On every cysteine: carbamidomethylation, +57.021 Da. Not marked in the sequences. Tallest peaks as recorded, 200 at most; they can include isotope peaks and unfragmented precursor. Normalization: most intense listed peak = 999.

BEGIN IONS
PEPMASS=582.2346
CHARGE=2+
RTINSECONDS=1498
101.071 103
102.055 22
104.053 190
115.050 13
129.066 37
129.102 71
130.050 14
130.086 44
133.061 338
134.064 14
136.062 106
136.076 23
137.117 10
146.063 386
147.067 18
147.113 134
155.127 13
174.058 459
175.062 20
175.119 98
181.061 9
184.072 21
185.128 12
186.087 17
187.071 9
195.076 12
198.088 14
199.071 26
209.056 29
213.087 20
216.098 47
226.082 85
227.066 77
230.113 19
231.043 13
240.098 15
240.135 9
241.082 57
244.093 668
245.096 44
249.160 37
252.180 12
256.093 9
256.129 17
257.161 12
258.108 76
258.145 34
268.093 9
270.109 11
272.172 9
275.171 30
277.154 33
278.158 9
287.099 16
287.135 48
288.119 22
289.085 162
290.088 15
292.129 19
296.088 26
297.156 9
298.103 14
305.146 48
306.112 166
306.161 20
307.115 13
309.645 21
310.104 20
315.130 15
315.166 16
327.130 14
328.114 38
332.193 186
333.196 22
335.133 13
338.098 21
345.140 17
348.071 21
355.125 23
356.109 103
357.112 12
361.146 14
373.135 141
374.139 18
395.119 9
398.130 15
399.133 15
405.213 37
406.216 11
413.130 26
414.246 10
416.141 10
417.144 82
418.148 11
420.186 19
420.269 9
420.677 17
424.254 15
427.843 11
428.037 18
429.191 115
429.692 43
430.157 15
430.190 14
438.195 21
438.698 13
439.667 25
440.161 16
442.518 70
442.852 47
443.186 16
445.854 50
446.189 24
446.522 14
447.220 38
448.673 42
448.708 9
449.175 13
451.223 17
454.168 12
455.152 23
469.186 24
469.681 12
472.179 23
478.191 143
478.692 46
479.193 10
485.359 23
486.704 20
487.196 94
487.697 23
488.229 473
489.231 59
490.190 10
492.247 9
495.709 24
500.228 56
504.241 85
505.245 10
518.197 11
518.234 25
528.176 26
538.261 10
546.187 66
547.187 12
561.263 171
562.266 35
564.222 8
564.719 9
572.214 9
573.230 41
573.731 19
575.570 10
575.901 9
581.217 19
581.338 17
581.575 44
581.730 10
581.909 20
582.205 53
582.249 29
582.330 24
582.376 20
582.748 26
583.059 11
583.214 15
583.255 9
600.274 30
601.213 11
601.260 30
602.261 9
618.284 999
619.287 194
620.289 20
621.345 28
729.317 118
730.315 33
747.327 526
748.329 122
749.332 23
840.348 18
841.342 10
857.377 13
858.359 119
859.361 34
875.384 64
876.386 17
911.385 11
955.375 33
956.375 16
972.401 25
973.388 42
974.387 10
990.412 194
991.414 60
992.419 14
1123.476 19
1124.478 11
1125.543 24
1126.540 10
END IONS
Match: [+42.0106]-MDQEGGGDGQK 99%
Modifications: acetylation on the N-terminus | Molecular formula: C44H70N14O21S | Precursor error: -1.2 ppm | Matched intensity: 63% | Protein: Histone-lysine N-methyltransferase SETD1A (SETD1A, O15047)
Explained peaks: 101.07 -> immonium Q | 102.06 -> immonium E | 104.05 -> immonium M | 115.05 -> internal-GG | 129.10 -> y1-H2O | 130.09 -> y1-NH3 | 146.06 -> a1 | 147.07 -> a1+i | 147.11 -> y1 | 174.06 -> b1 | 175.06 -> b1+i | 186.09 -> internal-GQ | 187.07 -> internal-EG | 216.10 -> internal-DQ-CO | 230.11 -> internal-QE-CO | 240.10 -> internal-QE-H2O | 244.09 -> internal-DQ | 245.10 -> internal-DQ+i | 257.16 -> y2-H2O | 258.11 -> internal-QE | 258.15 -> y2-NH3 | 275.17 -> y2 | 287.10 -> internal-GGGD | 289.09 -> b2 | 290.09 -> b2+i | 309.65 -> y7(2+) | 315.13 -> internal-QEG | 315.17 -> y3-NH3 | 332.19 -> y3 | 333.20 -> y3+i | 355.13 -> internal-DQE-H2O | 373.14 -> internal-DQE | 374.14 -> internal-DQE+i | 399.13 -> b3-H2O | 417.14 -> b3 | 418.15 -> b3+i | 429.19 -> y9-H2O(2+) | 429.69 -> y9-H2O(2+)+i | 430.16 -> internal-DQEG | 430.19 -> y9-H2O(2+)+2i | 438.20 -> y9(2+) | 438.70 -> y9(2+)+i | 447.22 -> y4 | 486.70 -> y10-H2O(2+) | 487.20 -> y10-NH3(2+) | 487.70 -> y10-NH3(2+)+i | 495.71 -> y10(2+) | 504.24 -> y5 | 505.25 -> y5+i | 528.18 -> b4-H2O | 546.19 -> b4 | 547.19 -> b4+i | 561.26 -> y6 | 562.27 -> y6+i | 573.23 -> p-H2O(2+) | 573.73 -> p-H2O(2+)+i | 600.27 -> y7-H2O | 601.26 -> y7-NH3 | 602.26 -> y7-NH3+i | 618.28 -> y7 | 619.29 -> y7+i | 620.29 -> y7+2i | 729.32 -> y8-H2O | 730.32 -> y8-H2O+i | 747.33 -> y8 | 748.33 -> y8+i | 749.33 -> y8+2i | 857.38 -> y9-H2O | 858.36 -> y9-NH3 | 859.36 -> y9-NH3+i | 875.38 -> y9 | 876.39 -> y9+i | 972.40 -> y10-H2O | 973.39 -> y10-NH3 | 974.39 -> y10-NH3+i | 990.41 -> y10 | 991.41 -> y10+i | 992.42 -> y10+2i

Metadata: Organism: Homo sapiens. Conditions of this sample: material: cells; strain: 143B.TK- and its rho0 derivative (mixed); method: SILAC labelling, Q Exactive; silac mix: rho0 cells versus parental 143B.TK- cells. The digestion used trypsin. Note that fragmentation was by HCD.